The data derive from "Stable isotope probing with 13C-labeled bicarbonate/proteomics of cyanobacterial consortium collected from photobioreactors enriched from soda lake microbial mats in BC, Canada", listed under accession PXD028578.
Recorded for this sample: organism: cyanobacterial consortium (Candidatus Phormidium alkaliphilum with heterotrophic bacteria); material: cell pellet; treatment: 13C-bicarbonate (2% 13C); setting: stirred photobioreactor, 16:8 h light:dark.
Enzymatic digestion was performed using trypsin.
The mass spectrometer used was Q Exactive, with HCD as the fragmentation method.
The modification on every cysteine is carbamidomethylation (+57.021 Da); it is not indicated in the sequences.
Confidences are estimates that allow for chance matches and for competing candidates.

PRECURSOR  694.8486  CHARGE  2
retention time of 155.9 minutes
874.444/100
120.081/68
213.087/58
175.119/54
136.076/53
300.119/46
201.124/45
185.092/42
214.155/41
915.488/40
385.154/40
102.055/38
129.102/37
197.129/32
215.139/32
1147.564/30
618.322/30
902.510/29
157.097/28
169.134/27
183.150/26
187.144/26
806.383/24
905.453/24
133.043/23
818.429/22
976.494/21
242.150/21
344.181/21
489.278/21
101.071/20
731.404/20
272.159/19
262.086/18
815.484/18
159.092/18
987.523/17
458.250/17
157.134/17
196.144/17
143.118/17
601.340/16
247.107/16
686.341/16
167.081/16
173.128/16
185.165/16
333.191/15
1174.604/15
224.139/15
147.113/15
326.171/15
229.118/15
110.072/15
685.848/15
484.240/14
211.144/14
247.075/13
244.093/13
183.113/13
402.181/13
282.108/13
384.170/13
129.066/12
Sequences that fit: {"SPDLAVACELWK": "99%"}
Modifications: only the fixed ones
Molecular formula: C62H97N15O19S
Calculated mass: 1387.6806 Da
Explained intensity: 25%
Bonds covered: 7 of 11
Cleavage: one end was not made by the enzyme
Fragment ions: y1 at 147.113, y2 at 333.191, y6 at 806.383, y7 at 905.453, y8 at 976.494, b2 at 185.092, b3 at 300.119, b5 at 484.240, y1-H2O at 129.102, b2-H2O at 167.081, b3-H2O at 282.108, a2 at 157.097, precursor-H2O++ at 685.848, precursor-NH3++ at 686.341, immonium E at 102.055, immonium C(cam) at 133.043, immonium W at 159.092